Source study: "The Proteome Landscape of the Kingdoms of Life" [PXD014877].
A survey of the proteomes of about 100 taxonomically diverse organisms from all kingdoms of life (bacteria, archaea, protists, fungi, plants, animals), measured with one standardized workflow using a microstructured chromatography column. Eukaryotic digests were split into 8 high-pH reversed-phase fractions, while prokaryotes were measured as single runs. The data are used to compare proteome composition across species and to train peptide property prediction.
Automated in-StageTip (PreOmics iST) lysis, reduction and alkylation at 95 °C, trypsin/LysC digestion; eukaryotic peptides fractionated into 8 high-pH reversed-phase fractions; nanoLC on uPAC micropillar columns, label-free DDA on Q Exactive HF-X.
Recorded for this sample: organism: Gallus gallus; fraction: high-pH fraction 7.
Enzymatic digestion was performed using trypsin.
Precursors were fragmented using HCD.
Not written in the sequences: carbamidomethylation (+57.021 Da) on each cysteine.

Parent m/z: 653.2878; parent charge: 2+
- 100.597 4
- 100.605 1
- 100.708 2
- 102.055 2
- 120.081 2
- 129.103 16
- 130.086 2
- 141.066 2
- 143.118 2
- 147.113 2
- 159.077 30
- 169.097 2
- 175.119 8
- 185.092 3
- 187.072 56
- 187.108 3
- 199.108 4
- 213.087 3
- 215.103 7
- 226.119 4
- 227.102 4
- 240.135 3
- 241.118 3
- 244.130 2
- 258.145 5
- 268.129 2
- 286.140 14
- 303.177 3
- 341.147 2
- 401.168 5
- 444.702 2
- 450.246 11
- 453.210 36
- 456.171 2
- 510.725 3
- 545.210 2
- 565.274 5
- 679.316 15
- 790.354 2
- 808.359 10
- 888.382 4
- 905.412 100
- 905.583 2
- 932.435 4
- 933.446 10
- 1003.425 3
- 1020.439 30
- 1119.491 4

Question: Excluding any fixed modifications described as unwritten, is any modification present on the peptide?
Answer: Negative.

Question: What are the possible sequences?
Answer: DAVDPENDFQR
Probability correct: 99%

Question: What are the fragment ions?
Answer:
- imm E, 102.055
- imm F, 120.081
- a_2, 159.077
- y_1, 175.119
- internal-DP-CO, 185.092
- b_2, 187.072
- internal-VD-CO, 187.108
- internal-PE-CO, 199.108
- internal-DP, 213.087
- internal-VD, 215.103
- internal-PE, 227.102
- a_3, 258.145
- b_3-H2O, 268.129
- b_3, 286.140
- y_2, 303.177
- internal-PEN, 341.147
- b_4, 401.168
- y_3, 450.246
- y_7^2, 453.210
- internal-DPEN, 456.171
- y_8^2, 510.725
- y_4, 565.274
- y_5, 679.316
- y_6-H2O, 790.354
- y_6, 808.359
- y_7-NH3, 888.382
- y_7, 905.412
- y_8, 1020.439

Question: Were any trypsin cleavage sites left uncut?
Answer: None present.

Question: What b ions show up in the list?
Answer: b2, b3 and b4.

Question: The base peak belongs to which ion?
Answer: m/z 905.412 = y_7; the last 7 residues (PENDFQR), charge 1+.

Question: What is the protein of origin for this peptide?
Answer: EBNA1 binding protein 2 (EBNA1BP2, A0A8V0ZNT5, Gallus gallus), residues 92 to 102.